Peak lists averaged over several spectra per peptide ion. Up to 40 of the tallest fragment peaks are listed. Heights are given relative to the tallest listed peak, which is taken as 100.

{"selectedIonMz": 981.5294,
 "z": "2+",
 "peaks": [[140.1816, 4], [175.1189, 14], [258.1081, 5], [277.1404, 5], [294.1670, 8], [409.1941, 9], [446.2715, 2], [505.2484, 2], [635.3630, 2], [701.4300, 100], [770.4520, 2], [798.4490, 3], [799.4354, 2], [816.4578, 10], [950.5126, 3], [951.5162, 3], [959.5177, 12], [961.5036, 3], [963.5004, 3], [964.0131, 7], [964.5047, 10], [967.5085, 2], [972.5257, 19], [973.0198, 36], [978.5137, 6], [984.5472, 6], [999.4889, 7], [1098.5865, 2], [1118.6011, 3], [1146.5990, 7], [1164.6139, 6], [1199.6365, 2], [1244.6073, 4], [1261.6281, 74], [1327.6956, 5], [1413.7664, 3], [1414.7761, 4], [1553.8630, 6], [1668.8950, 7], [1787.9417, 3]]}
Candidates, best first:
1) HRDLLGATNPAN[+0.9840]ALAGTLR (99%)
PTMs: deamidation on N12; Monoisotopic mass: 1961.0443 Da; Matched intensity: 85%; Backbone bonds with an ion: 10 of 18; Organism: Escherichia coli
Assignments: [(175.1189, "y(1) +R"), (446.2715, "y(4) +GTL"), (701.4300, "y(7) +ALA"), (816.4578, "y(8) +N[+0.9840]"), (984.5472, "y(10) +PA"), (1098.5865, "y(11) +N"), (1199.6365, "y(12) +T"), (1327.6956, "y(14) +GA"), (1553.8630, "y(16) +LL"), (1668.8950, "y(17) +D"), (294.1670, "b(2) +HR"), (409.1941, "b(3) +D"), (635.3630, "b(5) +LL"), (978.5137, "b(9)"), (1146.5990, "b(11) +PA"), (1261.6281, "b(12) +N[+0.9840]"), (1787.9417, "b(18)"), (798.4490, "y(8)-H2O"), (799.4354, "y(8)-NH3"), (277.1404, "b(2)-NH3"), (505.2484, "b(4)-NH3"), (1244.6073, "b(12)-NH3"), (950.5126, "a(9)"), (1118.6011, "a(11)"), (972.5257, "parent-H2O^2"), (973.0198, "parent-NH3^2"), (258.1081, "int AN[+0.9840]A"), (951.5162, "a(9) 13C")]

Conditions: Sample origin: Escherichia coli. Fragmentation was done with HCD.